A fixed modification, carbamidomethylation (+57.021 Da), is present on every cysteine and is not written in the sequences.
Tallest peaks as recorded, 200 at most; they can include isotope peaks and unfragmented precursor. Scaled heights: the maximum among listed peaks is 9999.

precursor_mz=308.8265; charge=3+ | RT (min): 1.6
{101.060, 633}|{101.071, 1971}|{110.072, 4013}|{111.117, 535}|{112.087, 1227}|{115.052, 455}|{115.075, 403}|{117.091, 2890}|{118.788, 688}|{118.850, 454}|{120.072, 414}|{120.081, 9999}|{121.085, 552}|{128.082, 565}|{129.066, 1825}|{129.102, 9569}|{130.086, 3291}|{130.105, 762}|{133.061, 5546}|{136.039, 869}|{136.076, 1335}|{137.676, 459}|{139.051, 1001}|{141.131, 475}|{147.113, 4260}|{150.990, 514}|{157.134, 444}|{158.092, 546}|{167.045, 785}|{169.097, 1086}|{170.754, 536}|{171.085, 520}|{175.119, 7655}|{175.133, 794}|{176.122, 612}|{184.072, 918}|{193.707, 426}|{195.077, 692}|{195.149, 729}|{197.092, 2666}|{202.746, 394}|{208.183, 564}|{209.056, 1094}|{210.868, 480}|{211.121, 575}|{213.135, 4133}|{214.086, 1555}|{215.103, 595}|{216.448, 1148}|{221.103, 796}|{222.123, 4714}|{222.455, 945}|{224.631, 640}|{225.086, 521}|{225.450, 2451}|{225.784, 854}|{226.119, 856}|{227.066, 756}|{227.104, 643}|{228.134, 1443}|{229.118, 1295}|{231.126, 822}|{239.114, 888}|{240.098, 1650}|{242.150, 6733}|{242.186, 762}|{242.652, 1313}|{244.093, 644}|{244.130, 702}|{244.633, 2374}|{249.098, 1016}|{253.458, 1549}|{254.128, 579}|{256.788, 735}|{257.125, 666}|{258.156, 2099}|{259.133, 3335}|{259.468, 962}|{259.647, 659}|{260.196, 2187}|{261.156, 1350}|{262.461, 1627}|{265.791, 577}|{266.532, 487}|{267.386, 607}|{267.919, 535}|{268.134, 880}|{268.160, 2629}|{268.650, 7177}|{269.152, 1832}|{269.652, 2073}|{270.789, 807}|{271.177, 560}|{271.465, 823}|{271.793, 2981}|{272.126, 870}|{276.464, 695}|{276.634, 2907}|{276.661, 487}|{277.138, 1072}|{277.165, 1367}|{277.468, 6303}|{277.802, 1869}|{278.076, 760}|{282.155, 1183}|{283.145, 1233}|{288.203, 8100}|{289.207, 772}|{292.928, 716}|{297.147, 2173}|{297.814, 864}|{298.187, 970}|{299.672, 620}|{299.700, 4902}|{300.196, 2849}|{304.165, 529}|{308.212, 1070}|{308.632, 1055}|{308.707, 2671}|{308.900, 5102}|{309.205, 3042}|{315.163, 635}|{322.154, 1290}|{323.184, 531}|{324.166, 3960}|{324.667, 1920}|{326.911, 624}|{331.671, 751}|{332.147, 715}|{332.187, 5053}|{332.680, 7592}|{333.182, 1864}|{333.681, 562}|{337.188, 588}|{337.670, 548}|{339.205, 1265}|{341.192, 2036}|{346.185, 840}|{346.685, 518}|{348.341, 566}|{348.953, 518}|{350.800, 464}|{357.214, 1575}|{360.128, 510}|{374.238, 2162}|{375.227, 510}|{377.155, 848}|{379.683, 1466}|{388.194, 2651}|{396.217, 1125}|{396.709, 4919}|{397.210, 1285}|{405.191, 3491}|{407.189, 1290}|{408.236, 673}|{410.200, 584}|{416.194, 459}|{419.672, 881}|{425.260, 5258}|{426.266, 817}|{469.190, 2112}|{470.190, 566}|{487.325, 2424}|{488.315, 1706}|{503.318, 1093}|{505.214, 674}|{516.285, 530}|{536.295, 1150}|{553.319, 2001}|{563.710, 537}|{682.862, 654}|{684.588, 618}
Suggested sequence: DQQQHLR
Conf.: confident, 98%
Calculated monoisotopic mass: 923.4573 Da
Intensity explained: 24%
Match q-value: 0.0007
Peak assignments: 101.071 -> imm. Q; 110.072 -> imm. H; 112.087 -> imm. R-NH3; 158.092 -> y1-NH3; 175.119 -> y1; 176.122 -> y1 M+1; 213.135 -> y3++; 227.066 -> b2-NH3; 244.093 -> b2; 268.650 -> y4-NH3++; 269.152 -> y4-NH3++ M+1; 271.177 -> y2-NH3; 277.165 -> y4++; 288.203 -> y2; 289.207 -> y2 M+1; 332.680 -> y5-NH3++; 333.182 -> y5-NH3++ M+1; 333.681 -> y5-NH3++ M+2; 341.192 -> y5++; 396.709 -> y6-NH3++; 397.210 -> y6-NH3++ M+1; 408.236 -> y3-NH3; 425.260 -> y3; 426.266 -> y3 M+1; 536.295 -> y4-NH3; 553.319 -> y4

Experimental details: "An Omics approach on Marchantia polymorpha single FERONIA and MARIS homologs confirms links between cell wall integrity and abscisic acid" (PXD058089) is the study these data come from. Species sampled: Marchantia polymorpha. Conditions of this sample: run type: fraction series; material: thallus with rhizoids; pooled conditions: Tak-1, Tak-2, Mpfer-1, Mpmri-1; extract: strong cation exchange fractionation; fraction: SCX fraction 8. Proteins were digested with trypsin. MS/MS on Q Exactive Plus, fragmentation by HCD.